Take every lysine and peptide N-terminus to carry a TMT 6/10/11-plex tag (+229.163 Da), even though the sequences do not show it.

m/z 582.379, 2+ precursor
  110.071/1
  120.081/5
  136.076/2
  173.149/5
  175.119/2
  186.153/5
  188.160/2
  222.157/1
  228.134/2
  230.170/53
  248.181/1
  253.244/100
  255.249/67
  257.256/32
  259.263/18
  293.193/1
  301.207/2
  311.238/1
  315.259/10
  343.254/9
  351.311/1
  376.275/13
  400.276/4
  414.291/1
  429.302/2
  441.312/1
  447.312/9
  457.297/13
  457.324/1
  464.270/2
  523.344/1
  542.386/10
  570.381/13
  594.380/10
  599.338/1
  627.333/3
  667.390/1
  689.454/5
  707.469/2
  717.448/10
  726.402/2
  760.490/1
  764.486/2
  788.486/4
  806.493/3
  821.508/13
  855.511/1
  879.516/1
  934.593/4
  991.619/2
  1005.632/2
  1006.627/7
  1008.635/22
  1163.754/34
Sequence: LGGLFAK, very strong, 99%
Mods: only the fixed ones
Formula: C50[13C]8H96N10[15N]2O12
Calculated monoisotopic mass: 1162.7480 Da
Share of listed intensity explained: 43%
Backbone bonds with an ion: 6 of 6
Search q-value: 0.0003
Neutral mass: 1162.743 Da
Residues the ladder does not order: none
Labelled peaks: y1 +K (376.275), y2 +A (447.312), y3 +F (594.380), y4 +L (707.469), y5 +G (764.486), y6 +G (821.508), b1 +L (343.254), b2 +G (400.276), b3 +G (457.297), b4 +L (570.381), b5 +F (717.448), b6 +A (788.486), y4-H2O (689.454), a1 (315.259), a3 (429.302), a4 (542.386), a6 (760.490), p (1163.754), internal-GGL (228.134), immonium F (120.081), cleaved tag (230.170)

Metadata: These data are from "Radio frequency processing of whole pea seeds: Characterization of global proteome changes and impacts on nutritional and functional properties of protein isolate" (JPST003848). The specimen is from Lathyrus oleraceus subsp. oleraceus. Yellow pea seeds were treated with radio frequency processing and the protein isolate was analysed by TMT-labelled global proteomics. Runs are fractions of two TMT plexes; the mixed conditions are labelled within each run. Recorded for this sample: material: seed protein isolate. The proteins had been digested by trypsin. Spectrometer: Q Exactive.